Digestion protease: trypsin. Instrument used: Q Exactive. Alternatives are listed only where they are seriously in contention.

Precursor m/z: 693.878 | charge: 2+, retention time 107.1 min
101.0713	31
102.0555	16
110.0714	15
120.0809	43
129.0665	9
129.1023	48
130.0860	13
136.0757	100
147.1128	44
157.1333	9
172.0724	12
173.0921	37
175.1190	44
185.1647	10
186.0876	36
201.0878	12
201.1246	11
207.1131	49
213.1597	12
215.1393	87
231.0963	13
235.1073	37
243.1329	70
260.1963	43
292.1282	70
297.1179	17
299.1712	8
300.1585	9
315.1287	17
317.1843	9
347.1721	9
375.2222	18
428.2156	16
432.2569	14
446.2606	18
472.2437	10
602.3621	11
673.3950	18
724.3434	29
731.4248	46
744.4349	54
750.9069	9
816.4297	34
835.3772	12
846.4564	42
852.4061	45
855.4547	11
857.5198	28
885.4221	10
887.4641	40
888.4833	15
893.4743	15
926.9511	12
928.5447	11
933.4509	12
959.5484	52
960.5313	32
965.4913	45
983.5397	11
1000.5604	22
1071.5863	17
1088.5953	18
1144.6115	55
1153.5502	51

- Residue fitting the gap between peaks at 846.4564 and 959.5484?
  The gap amounts to 113.0920; the matching residue is leucine or isoleucine (L/I) at residue mass 113.0841.

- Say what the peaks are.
  215.1393	a2
243.1329	b2
1144.6115	y11
959.5484	y9
129.1023	y1-H2O
731.4248	y7
147.1128	y1
260.1963	y2
846.4564	y8
101.0713	Imm-Q
375.2222	y3
315.1287	int EGQ
297.1179	int EGQ-H2O
428.2156	b4
102.0555	Imm-E
130.0860	y1-NH3
300.1585	b3
299.1712	int GQL

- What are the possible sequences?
  IEGQLDSGIVDIK - 0.99